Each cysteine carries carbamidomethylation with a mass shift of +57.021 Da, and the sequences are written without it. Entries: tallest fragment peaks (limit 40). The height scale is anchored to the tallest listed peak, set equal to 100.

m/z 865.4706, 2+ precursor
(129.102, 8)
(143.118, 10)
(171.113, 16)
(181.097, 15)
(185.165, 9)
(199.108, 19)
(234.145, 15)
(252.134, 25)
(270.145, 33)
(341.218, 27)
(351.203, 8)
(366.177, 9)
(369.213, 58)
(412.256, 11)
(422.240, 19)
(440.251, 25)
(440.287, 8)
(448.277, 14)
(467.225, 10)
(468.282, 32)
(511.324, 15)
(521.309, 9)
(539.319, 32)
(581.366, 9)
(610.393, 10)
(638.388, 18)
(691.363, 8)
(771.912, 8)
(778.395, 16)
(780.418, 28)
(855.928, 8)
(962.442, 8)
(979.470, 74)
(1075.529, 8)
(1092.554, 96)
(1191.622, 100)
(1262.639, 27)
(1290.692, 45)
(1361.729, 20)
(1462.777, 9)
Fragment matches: y2 +SK at 234.145, y4 +TL at 448.277, y6 +NE at 691.363, y7 +S at 778.395, y9 +NS at 979.470, y10 +I at 1092.554, y11 +V at 1191.622, y12 +V at 1290.692, y13 +A at 1361.729, y14 +T at 1462.777, y15++ +P at 780.418, b2 +GL at 171.113, b4 +PT at 369.213, b5 +A at 440.251, b6 +V at 539.319, b7 +V at 638.388, y1-H2O at 129.102, y9-NH3 at 962.442, y10-NH3 at 1075.529, y15-NH3++ at 771.912, b4-H2O at 351.203, b5-H2O at 422.240, b6-H2O at 521.309, a2 at 143.118, a4 at 341.218, a5 at 412.256, a6 at 511.324, a7 at 610.393, int(PT-H2O) at 181.097, int(PT) at 199.108, int(PTA-H2O) at 252.134, int(PTA) at 270.145, int(PTAVV) at 468.282, int(PTAVVI) at 581.366
Match: GLPTAVVINSSNETLSK (secure, 99%)
Chemical formula: C74H128N20O27; Calculated mass: 1728.9258 Da; Bond coverage: 11 of 16; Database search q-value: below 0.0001; Organism: Sulfurospirillum multivorans; Measured neutral mass: 1728.927 Da; Order not shown by the fragments: G1-L2, N9-S10, N12-E13, T14-L15, S16-K17

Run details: Species listed for the study: Sulfurospirillum multivorans and Sulfurospirillum cavolei NBRC 109482. The protease used was trypsin. The fragmentation method was HCD, and the measurements were made on Orbitrap Fusion.